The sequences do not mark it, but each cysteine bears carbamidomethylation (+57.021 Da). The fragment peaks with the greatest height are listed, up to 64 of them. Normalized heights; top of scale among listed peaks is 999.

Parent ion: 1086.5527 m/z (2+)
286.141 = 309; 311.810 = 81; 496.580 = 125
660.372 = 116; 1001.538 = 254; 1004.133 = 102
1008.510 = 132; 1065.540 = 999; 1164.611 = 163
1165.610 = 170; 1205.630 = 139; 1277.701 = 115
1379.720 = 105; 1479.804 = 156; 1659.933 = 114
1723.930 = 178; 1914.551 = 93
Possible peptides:
1. VADYPFTTLVPNLGM[+15.9949]VQYK, 90%
Modified residues: oxidation on M15
Formula: C101H154N22O29S
Calculated mass: 2171.0973 Da
Precursor error: -3.0 ppm
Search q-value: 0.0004
Protein match: GTPase Obg (obg, Q1DC95)
Residues: 186-204
Species: Myxococcus xanthus
Measured neutral mass: 2171.091 Da
Order taken from the database: V1-D3, P5-F6, P11-K19
Annotated peaks: 1065.540 is y9; 1164.611 is y10; 1277.701 is y11; 1479.804 is y13; 1723.930 is y15; 286.141 is b3; 1008.510 is b9; 1165.610 is y10 iso1

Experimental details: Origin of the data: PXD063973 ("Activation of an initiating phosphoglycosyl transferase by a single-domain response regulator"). The sample was sourced from Myxococcus xanthus DK 1622. The sample: strain: DK1622 background; material: cells. The digestion used trypsin. Instrument used: Orbitrap Exploris 480. Fragmentation used: HCD.